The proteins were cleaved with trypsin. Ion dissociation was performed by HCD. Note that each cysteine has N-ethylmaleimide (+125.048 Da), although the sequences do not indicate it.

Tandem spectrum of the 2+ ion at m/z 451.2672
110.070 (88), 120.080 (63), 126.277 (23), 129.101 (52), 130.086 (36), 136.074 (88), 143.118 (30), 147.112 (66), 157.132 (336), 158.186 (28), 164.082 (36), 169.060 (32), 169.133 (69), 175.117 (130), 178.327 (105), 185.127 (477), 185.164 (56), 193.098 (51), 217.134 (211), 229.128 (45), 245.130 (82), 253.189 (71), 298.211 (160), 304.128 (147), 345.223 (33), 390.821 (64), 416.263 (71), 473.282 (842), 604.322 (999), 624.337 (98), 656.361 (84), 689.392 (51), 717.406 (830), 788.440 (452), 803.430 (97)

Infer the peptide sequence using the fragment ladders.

The precursor at m/z 451.2672 with charge 2+ has a neutral mass of 900.520 Da.

y series from the C-terminal end, starting value H2O + H+ (19.018):
y1 175.117: +156.099 = R
y3 345.223: +170.106 = a gap consistent with A + V, or G + L/I
y4 416.263: +71.040 = A
y5 473.282: +57.019 = G
y6 604.322: +131.040 = M
y7 717.406: +113.084 = L/I
y8 788.440: +71.034 = A
From the final y ion to the full peptide (MH+): 113.09 = L/I

b series (read from the N-terminus; start 1.007, a proton):
b2 185.127: +184.120 = a gap consistent with A + L/I
b3 298.211: +113.084 = L/I

Together the steps give LALMGA{170.106}R, with each open stretch written as its mass. L = Leu or Ile.

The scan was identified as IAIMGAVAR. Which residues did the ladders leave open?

VA weighs 170.106, for the gap of 170.106.
The peptide's calculated mass is 900.522 Da.

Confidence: near certain
Peaks accounted for: a2 (157.132) | y1 (175.117) | b2 (185.127) | int. IM-28 (217.134) | y2-17 (229.128) | int. IM (245.130) | b3 (298.211) | y3 (345.223) | y4 (416.263) | y5 (473.282) | y6 (604.322) | y7 (717.406) | y8 (788.440)